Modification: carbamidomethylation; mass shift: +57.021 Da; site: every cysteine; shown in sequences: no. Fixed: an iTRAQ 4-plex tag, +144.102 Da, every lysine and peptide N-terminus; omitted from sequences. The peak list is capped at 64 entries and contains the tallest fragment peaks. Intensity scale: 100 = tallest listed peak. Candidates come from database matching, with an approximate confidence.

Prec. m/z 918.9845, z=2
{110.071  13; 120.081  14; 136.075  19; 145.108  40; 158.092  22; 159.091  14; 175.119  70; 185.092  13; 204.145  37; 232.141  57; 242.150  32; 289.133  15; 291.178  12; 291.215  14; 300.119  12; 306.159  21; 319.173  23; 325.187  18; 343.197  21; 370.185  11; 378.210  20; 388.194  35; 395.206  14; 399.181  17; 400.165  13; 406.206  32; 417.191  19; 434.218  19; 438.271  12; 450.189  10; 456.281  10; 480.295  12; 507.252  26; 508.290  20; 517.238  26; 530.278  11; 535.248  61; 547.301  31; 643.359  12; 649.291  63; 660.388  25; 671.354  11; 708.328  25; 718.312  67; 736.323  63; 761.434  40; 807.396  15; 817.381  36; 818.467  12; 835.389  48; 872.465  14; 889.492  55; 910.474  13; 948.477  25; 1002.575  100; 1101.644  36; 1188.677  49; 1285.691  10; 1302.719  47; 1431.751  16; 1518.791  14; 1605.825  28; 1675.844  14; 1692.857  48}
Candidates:
* SSSENSVLQTLLQMR [99%]
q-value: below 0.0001; Taxon: Mus musculus; Observed mass: 1835.954 Da; Residues the ladder does not order: none
Annotation: [(145.108, "cleaved tag"), (158.092, "y1-NH3"), (175.119, "y1"), (204.145, "a1"), (232.141, "b1"), (242.150, "int. LQ"), (289.133, "y2-NH3"), (291.178, "a2"), (306.159, "y2"), (319.173, "b2"), (325.187, "int. LQT-H2O"), (343.197, "int. LQT"), (378.210, "a3"), (388.194, "b3-H2O"), (406.206, "b3"), (417.191, "y3-NH3"), (434.218, "y3"), (456.281, "int. LQTL"), (507.252, "a4"), (517.238, "b4-H2O"), (530.278, "y4-NH3"), (535.248, "b4"), (547.301, "y4"), (643.359, "y5-NH3"), (649.291, "b5"), (660.388, "y5"), (708.328, "a6"), (718.312, "b6-H2O"), (736.323, "b6"), (761.434, "y6"), (807.396, "a7"), (817.381, "b7-H2O"), (835.389, "b7"), (872.465, "y7-NH3"), (889.492, "y7"), (910.474, "prec-NH3^2"), (948.477, "b8"), (1002.575, "y8"), (1101.644, "y9"), (1188.677, "y10"), (1285.691, "y11-NH3"), (1302.719, "y11"), (1431.751, "y12"), (1518.791, "y13"), (1605.825, "y14")]

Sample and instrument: Organism of origin: Mus musculus. Sample conditions: material: sperm; itraq mix: Cmtm4 knockout and wild type. The protein sample was treated with trypsin for digestion. Spectrometer: Q Exactive.